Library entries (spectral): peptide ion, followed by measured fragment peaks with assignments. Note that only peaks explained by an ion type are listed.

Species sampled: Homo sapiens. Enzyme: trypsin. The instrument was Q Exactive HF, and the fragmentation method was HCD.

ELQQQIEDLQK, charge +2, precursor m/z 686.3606
129.102:85 [y1-H2O] 130.086:65 [y1-NH3] 147.113:100 [y1] 215.139:51 [a2] 225.123:29 [b2-H2O] 353.182:41 [b3-H2O]
503.284:20 [y4] 632.326:42 [y5] 745.410:36 [y6] 856.441:20 [y7-NH3] 873.468:19 [y7] 984.503:22 [y8-NH3]
Match confidence: almost certain, 98%

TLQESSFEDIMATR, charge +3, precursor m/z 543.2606
120.081:64 [imm(F)] 175.119:23 [y1] 187.144:31 [a2] 215.140:9 [b2] 242.150:6 [internal LQ] 258.108:12 [internal QE]
259.140:8 [y2-NH3] 276.167:12 [y2] 277.119:7 [internal FE] 343.197:6 [b3] 347.204:50 [y3] 472.240:6 [b4]
478.244:100 [y4] 591.328:27 [y5] 706.355:37 [y6] 817.386:5 [y7-H2O] 835.398:16 [y7]
Match confidence: almost certain, 99%

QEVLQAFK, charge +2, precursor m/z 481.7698
120.081:100 [imm(F)] 129.102:64 [y1-H2O] 130.086:40 [y1-NH3] 147.113:62 [y1] 240.098:21 [b2-H2O] 241.082:16 [b2-NH3]
242.150:15 [internal LQ] 294.181:35 [y2] 339.166:15 [b3-H2O] 340.151:14 [b3-NH3] 365.218:34 [y3] 472.764:46 [p-H2O++]
475.266:14 [y4-H2O] 476.250:21 [y4-NH3] 493.277:29 [y4] 580.308:21 [b5-H2O] 606.361:48 [y5] 651.346:33 [b6-H2O]
705.429:28 [y6]
Match confidence: almost certain, 99%

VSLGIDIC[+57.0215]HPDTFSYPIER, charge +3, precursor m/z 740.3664
120.081:29 [imm(F)] 136.076:17 [imm(Y)] 159.113:37 [a2] 173.129:24 [internal SL-CO] 175.119:23 [y1] 187.108:38 [b2]
201.124:18 [internal SL] 231.113:17 [internal TF-H2O] 249.124:19 [internal TF] 258.145:17 [internal SLG] 514.299:30 [y4] 681.326:16 [y11++]
761.343:16 [y12++] 875.397:39 [y14++] 960.452:63 [y16++] 1012.511:19 [y8] 1016.996:23 [y17++] 1060.509:22 [y18++]
1224.590:100 [y10] 1361.648:18 [y11]
Match confidence: almost certain, 99%